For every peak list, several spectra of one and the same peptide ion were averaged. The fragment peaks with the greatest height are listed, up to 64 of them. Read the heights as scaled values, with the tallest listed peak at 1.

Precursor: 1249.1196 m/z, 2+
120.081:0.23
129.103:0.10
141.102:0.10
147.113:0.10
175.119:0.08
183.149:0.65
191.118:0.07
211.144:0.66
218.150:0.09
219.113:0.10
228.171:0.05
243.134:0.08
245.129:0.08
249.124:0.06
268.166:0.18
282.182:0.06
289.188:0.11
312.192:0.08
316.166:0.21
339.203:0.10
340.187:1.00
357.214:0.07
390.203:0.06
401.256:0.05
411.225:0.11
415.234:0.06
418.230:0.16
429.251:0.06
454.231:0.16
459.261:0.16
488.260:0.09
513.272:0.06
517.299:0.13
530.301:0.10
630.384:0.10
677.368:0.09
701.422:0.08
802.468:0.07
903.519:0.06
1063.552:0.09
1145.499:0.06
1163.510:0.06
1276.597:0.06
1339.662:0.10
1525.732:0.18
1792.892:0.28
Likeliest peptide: FAPLEFPAVADFEC[Carbamidomethyl]TTALVEAAK (99%)
Mods: carbamidomethylation on C14 | Formula: C115H173N25O35S | Theoretical neutral mass: 2496.2247 Da | Cleavages seen: 16 of 22 | From protein: Uridine phosphorylase (udp, P12758) | Protein positions: 123-145 | Protein's organism: Escherichia coli | Order not shown by the fragments: F1-A2, E5-F6, P7-V9, A10-D11, F12-E13
Labelled peaks: y1+ = 147.113 | y2+ = 218.150 | y3+ = 289.188 | y4+ = 418.230 | y5+ = 517.299 | y6+ = 630.384 | y7+ = 701.422 | y8+ = 802.468 | y9+ = 903.519 | y10+ = 1063.552 | y12+ = 1339.662 | y14+ = 1525.732 | y17+ = 1792.892 | b2+ = 219.113 | b3+ = 316.166 | b4+ = 429.251 | y1-H2O+ = 129.103 | a2+ = 191.118 | a4+ = 401.256 | internal PAV = 268.166 | internal APL = 282.182 | internal PAVA = 339.203 | internal PLE = 340.187 | internal LEF = 390.203 | internal APLE = 411.225 | internal FPAV = 415.234 | internal PAVAD = 454.231 | imm. F = 120.081

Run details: Organism of origin: Escherichia coli. The peptide ions were fragmented by HCD.